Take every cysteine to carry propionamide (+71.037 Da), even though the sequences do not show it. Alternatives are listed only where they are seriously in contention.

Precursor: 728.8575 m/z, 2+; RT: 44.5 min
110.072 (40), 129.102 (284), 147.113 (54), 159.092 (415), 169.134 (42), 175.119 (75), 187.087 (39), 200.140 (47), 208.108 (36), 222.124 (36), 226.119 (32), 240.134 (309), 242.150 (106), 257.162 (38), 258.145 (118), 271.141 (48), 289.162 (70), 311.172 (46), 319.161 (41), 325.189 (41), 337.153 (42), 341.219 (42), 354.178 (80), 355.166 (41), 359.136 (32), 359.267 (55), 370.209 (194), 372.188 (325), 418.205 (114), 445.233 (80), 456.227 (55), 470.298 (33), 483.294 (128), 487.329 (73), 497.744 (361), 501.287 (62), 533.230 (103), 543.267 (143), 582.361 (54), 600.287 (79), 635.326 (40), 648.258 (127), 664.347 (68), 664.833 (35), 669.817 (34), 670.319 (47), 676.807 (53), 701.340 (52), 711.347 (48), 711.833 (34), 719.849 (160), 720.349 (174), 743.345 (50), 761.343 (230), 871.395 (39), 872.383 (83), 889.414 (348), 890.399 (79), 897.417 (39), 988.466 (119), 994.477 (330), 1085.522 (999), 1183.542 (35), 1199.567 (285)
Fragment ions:
175.119 → y1
240.134 → b2-H2O
242.150 → internal QL
258.145 → b2
289.162 → y3
311.172 → internal NPV
325.189 → internal PVQ
341.219 → internal VQL
354.178 → b3-H2O
355.166 → b3-NH3
372.188 → b3
418.205 → y4
533.230 → y5
543.267 → y10 2+
600.287 → y11 2+
648.258 → y6
719.849 → precursor-H2O 2+
720.349 → precursor-NH3 2+
761.343 → y7
871.395 → y8-H2O
872.383 → y8-NH3
988.466 → y9
1085.522 → y10
1199.567 → y11
Ranked matches: {"EKNPVQLDDEGGR": 0.99}
Modifications: none | Chemical formula: C59H97N19O24 | Error: +3.5 ppm | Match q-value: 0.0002 | Taxon: Homo sapiens | Residues the ladder does not order: E1-K2, V5-Q6

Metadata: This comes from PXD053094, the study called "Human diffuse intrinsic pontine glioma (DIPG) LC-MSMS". The sample was obtained from Homo sapiens. Experimental condition: material: anti-Flag immunoprecipitate from whole-cell lysate; extract: Flag affinity pull-down, SDS-PAGE gel bands. The proteins were cleaved with trypsin. Precursors were fragmented using HCD; instrument: Q Exactive HF.